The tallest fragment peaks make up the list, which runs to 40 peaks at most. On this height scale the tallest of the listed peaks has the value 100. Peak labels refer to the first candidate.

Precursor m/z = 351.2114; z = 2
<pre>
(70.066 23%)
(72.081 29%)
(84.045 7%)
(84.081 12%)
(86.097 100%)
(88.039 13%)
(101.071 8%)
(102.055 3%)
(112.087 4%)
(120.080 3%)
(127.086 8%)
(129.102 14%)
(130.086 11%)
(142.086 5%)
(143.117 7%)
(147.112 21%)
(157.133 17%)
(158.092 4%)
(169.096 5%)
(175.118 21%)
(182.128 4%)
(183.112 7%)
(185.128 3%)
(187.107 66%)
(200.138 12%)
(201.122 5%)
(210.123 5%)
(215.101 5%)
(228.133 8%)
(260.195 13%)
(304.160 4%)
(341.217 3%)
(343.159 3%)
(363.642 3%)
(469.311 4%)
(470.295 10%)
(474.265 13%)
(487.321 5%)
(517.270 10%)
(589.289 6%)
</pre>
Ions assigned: none
Shortlist: no reliable match

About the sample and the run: The sample originates from Nitrospira moscoviensis. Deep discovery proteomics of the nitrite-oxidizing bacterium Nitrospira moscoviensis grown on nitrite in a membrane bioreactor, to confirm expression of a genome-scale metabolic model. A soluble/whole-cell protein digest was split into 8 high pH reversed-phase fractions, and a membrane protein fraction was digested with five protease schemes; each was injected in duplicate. The sample: run type: fraction series; strain: M-1; genome: NZ_CP011801.1; material: cells; medium: NOB mineral salts medium with nitrite; setting: membrane bioreactor, steady state; extract: soluble protein fraction, high pH reversed-phase fractionated; fraction: high pH fraction 1. The digesting enzyme was trypsin. Spectra were acquired on Q Exactive.